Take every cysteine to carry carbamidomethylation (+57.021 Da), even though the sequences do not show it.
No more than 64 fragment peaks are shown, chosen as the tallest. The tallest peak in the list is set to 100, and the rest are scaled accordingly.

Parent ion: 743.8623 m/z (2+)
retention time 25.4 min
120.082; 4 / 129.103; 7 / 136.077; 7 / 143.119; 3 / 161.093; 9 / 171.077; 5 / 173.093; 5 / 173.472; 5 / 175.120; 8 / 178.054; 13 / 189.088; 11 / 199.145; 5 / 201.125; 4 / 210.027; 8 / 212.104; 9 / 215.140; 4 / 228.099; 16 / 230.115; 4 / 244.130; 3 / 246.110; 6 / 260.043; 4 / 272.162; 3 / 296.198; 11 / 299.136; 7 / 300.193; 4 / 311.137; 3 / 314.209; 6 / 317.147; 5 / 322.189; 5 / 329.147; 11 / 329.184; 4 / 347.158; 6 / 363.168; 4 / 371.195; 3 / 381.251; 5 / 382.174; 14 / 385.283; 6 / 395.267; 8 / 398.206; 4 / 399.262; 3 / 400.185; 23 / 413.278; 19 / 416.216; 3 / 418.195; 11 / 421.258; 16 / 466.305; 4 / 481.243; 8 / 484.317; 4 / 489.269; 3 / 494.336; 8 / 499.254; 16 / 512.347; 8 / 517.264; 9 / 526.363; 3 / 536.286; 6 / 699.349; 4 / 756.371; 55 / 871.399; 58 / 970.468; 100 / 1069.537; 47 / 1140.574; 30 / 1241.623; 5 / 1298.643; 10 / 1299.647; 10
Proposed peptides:
1) TSGTAVVDGYDVFR, almost certain, 99%
Intensity explained: 74% | Backbone bonds with an ion: 12 of 13 | Neutral mass: 1485.710 Da
Matched peaks:
120.082; 4 [imm. F] / 129.103; 7 [none] / 136.077; 7 [imm. Y] / 143.119; 3 [none] / 161.093; 9 [a_2] / 171.077; 5 [b_2-H2O] / 173.093; 5 [int TA] / 173.472; 5 [none] / 175.120; 8 [y_1] / 178.054; 13 [none] / 189.088; 11 [b_2] / 199.145; 5 [int VV] / 201.125; 4 [none] / 210.027; 8 [none] / 212.104; 9 [int GTA-H2O] / 215.140; 4 [none] / 228.099; 16 [b_3-H2O] / 230.115; 4 [int GTA] / 244.130; 3 [none] / 246.110; 6 [b_3] / 260.043; 4 [none] / 272.162; 3 [int TAV] / 296.198; 11 [none] / 299.136; 7 [none] / 300.193; 4 [none] / 311.137; 3 [none] / 314.209; 6 [none] / 317.147; 5 [int SGTA] / 322.189; 5 [y_2] / 329.147; 11 [b_4-H2O] / 329.184; 4 [int GTAV] / 347.158; 6 [b_4] / 363.168; 4 [none] / 371.195; 3 [int VVDG] / 381.251; 5 [none] / 382.174; 14 [none] / 385.283; 6 [none] / 395.267; 8 [none] / 398.206; 4 [none] / 399.262; 3 [none] / 400.185; 23 [b_5-H2O] / 413.278; 19 [none] / 416.216; 3 [none] / 418.195; 11 [b_5] / 421.258; 16 [y_3] / 466.305; 4 [none] / 481.243; 8 [none] / 484.317; 4 [none] / 489.269; 3 [a_6] / 494.336; 8 [none] / 499.254; 16 [b_6-H2O] / 512.347; 8 [none] / 517.264; 9 [b_6] / 526.363; 3 [none] / 536.286; 6 [y_4] / 699.349; 4 [y_5] / 756.371; 55 [y_6] / 871.399; 58 [y_7] / 970.468; 100 [y_8] / 1069.537; 47 [y_9] / 1140.574; 30 [y_10] / 1241.623; 5 [y_11] / 1298.643; 10 [y_12] / 1299.647; 10 [y_12 isotope]

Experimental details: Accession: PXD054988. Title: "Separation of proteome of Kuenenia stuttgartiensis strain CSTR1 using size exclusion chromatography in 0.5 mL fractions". The sample analysed here came from Candidatus Kuenenia stuttgartensis. Conditions of this sample: run type: fraction series; strain: CSTR1; material: cell extract; extract: size exclusion fraction F3 (0.5 mL); fraction: F3. Protease: trypsin. Spectra were acquired by HCD fragmentation; the instrument was Orbitrap Fusion.